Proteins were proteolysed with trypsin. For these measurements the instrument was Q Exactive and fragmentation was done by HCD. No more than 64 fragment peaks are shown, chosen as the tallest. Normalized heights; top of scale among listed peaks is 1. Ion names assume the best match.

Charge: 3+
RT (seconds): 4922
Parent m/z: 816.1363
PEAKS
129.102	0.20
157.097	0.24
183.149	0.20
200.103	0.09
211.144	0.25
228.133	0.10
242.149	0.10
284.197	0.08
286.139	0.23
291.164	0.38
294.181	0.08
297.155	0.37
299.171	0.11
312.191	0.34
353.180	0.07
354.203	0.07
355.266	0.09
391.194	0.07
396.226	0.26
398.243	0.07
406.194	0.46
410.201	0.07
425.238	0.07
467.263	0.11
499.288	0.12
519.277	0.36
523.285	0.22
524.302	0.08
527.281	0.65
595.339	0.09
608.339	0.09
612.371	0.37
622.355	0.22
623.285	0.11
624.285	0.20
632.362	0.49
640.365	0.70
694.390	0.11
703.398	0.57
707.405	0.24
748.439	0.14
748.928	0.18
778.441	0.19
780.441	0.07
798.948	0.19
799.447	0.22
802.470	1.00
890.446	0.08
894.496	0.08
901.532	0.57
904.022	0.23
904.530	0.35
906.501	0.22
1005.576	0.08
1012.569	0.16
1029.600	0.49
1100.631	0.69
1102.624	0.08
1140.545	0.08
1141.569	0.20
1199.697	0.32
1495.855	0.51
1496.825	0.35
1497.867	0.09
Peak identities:
129.102 a2
157.097 b2
183.149 internal LP-28
200.103 internal AQ
211.144 internal LP
228.133 internal QV
242.149 internal LGA
284.197 internal VAL
286.139 b3
291.164 y3
294.181 internal PIT-18
297.155 internal PAQ
299.171 internal AQV
312.191 internal PIT
396.226 internal PAQV
398.243 internal VAQV
406.194 y4
467.263 internal PAQVA
499.288 a6
519.277 y5
527.281 b6
608.339 internal PITPAQ
612.371 a7
622.355 b7-18
632.362 y6
640.365 b7
703.398 y7
748.439 y15^2
798.948 y16^2
799.447 y16^2 13C
802.470 y8
901.532 y9
904.022 y18^2
904.530 y18^2 13C
1012.569 y10-17
1029.600 y10
1100.631 y11
1199.697 y12
1495.855 y15
Suggested sequence: GVELGALPITPAQVAQVVALIDSGK (99%)
Chemical formula: C110H188N28O34 | Residues whose order the peaks leave open: G1-V2, L4-A6, P8-I9, P11-Q13, S23-K25